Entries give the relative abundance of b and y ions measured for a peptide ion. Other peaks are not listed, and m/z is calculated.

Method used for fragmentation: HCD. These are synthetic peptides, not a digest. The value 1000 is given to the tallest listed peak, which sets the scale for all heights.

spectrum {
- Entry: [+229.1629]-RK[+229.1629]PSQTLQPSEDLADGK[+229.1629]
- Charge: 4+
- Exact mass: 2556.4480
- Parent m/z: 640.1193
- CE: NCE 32
"m/z","I","assignment"
"274.666","20","y3²⁺"
"310.184","20","y4²⁺"
"372.268","20","b2²⁺"
"376.276","100","y1"
"423.940","20","b7³⁺"
"433.297","730","y2"
"466.626","190","b8³⁺"
"498.977","20","b9³⁺"
"527.987","70","b10³⁺"
"548.324","1000","y3"
"571.002","80","b11³⁺"
"578.864","40","b6²⁺"
"580.803","20","y9²⁺"
"609.344","950","b12³⁺"
"619.361","700","y4"
"635.406","110","b7²⁺"
"647.039","110","b13³⁺"
"670.718","40","b14³⁺"
"699.435","560","b8²⁺"
"709.060","60","b15³⁺"
"732.445","60","y5"
"791.477","60","b10²⁺"
"847.472","70","y6"
"855.999","70","b11²⁺"
"913.512","670","b12²⁺"
"970.054","70","b13²⁺"
"976.515","20","y7"
}

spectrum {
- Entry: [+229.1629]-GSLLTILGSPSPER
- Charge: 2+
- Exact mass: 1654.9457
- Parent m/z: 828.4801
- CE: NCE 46
"m/z","I","assignment"
"175.119","820","y1"
"287.192","360","b1"
"304.162","20","y2"
"365.180","10","y7²⁺"
"374.224","1000","b2"
"401.214","230","y3"
"487.308","860","b3"
"488.246","30","y4"
"585.299","210","y5"
"600.392","660","b4"
"672.331","50","y6"
"701.440","700","b5"
"729.353","110","y7"
"814.524","190","b6"
"842.437","90","y8"
"927.608","60","b7"
"955.521","60","y9"
"984.629","50","b8"
"1056.568","60","y10"
"1071.661","20","b9"
"1169.652","40","y11"
"1282.737","20","y12"
"1481.841","20","b13"
}

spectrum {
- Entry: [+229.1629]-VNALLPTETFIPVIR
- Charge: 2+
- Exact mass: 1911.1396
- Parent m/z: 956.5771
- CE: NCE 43
"m/z","I","assignment"
"175.119","410","y1"
"288.203","80","y2"
"329.239","430","b1"
"387.271","10","y3"
"443.282","700","b2"
"484.324","360","y4"
"514.319","1000","b3"
"597.408","70","y5"
"627.403","840","b4"
"740.487","570","b5"
"744.477","50","y6"
"845.524","170","y7"
"938.587","10","b7"
"974.567","30","y8"
"1067.630","30","b8"
"1075.615","30","y9"
"1168.677","20","b9"
"1172.667","340","y10"
"1285.751","110","y11"
"1315.746","10","b10"
"1398.836","60","y12"
"1469.873","30","y13"
"1583.916","50","y14"
}

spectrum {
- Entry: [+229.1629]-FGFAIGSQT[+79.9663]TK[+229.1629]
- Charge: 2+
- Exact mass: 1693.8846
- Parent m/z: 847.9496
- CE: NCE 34
"m/z","I","assignment"
"376.276","970","y1"
"377.239","500","b1"
"434.260","290","b2"
"477.323","1000","y2"
"581.328","600","b3"
"652.366","870","b4"
"765.450","730","b5"
"822.471","280","b6"
"909.503","170","b7"
"930.450","80","y6"
"1037.562","200","b8"
"1318.661","90","y10"
}

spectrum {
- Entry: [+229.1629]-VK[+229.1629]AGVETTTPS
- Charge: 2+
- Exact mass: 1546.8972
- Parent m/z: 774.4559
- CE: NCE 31
"m/z","I","assignment"
"203.103","360","y2"
"304.150","70","y3"
"329.239","20","b1"
"457.315","30","b5²⁺"
"521.837","100","b6²⁺"
"572.361","140","b7²⁺"
"622.884","390","b8²⁺"
"673.408","1000","b9²⁺"
"686.497","20","b2"
"721.935","10","b10²⁺"
"757.534","10","b3"
"913.624","20","b5"
"1042.666","30","b6"
"1143.714","30","b7"
"1244.761","50","b8"
"1345.809","110","b9"
}

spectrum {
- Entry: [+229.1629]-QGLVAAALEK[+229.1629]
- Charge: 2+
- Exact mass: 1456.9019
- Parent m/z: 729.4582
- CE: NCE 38
"m/z","I","assignment"
"358.229","770","b1"
"376.276","1000","y1"
"415.250","630","b2"
"416.260","270","y6²⁺"
"505.318","340","y2"
"528.334","850","b3"
"618.402","240","y3"
"627.403","510","b4"
"689.440","230","y4"
"698.440","340","b5"
"760.477","190","y5"
"769.477","220","b6"
"831.514","230","y6"
"840.514","180","b7"
"930.582","90","y7"
"953.598","60","b8"
"1043.666","10","y8"
"1082.641","30","b9"
"1100.688","70","y9"
}

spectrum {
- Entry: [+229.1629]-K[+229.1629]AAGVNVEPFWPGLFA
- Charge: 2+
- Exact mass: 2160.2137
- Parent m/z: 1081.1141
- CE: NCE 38
"m/z","I","assignment"
"237.123","90","y2"
"350.207","10","y3"
"407.229","10","y4"
"504.282","300","y5"
"587.428","200","b1"
"614.377","1000","b8²⁺"
"658.465","110","b2"
"662.903","460","b9²⁺"
"690.361","60","y6"
"729.502","100","b3"
"736.437","180","b10²⁺"
"786.524","120","b4"
"885.592","130","b5"
"999.635","280","b6"
"1098.703","170","b7"
"1227.746","410","b8"
"1324.799","30","b9"
"1471.867","60","b10"
"1657.947","10","b11"
}

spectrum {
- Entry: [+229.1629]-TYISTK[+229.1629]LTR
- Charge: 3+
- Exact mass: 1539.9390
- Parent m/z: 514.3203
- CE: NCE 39
"m/z","I","assignment"
"175.119","1000","y1"
"276.167","110","y2"
"331.218","260","b1"
"389.251","50","y3"
"424.282","60","y5²⁺"
"467.798","150","y6²⁺"
"494.281","580","b2"
"524.340","170","y7²⁺"
"576.855","760","b6²⁺"
"605.871","340","y8²⁺"
"607.365","280","b3"
"633.397","420","b7²⁺"
"683.921","520","b8²⁺"
"934.588","150","y6"
"1047.672","70","y7"
"1210.736","70","y8"
}

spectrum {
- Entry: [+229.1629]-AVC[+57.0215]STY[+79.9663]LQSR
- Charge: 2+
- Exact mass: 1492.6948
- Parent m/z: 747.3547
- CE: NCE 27
"m/z","I","assignment"
"175.119","510","y1"
"262.151","440","y2"
"301.207","850","b1"
"390.210","190","y3"
"400.276","1000","b2"
"503.294","140","y4"
"560.306","320","b3"
"647.338","150","b4"
"847.371","120","y6"
"934.403","260","y7"
"991.416","230","b6"
"1094.434","330","y8"
"1104.500","190","b7"
"1193.502","330","y9"
"1232.558","210","b8"
"1319.590","110","b9"
}

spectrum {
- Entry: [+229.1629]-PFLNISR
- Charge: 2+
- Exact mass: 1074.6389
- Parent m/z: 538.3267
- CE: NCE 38
"m/z","I","assignment"
"175.119","880","y1"
"262.151","100","y2"
"327.223","20","b1"
"375.235","50","y3"
"474.291","410","b2"
"489.278","110","y4"
"587.375","350","b3"
"602.362","130","y5"
"701.418","1000","b4"
"749.430","140","y6"
"814.502","250","b5"
"901.534","240","b6"
}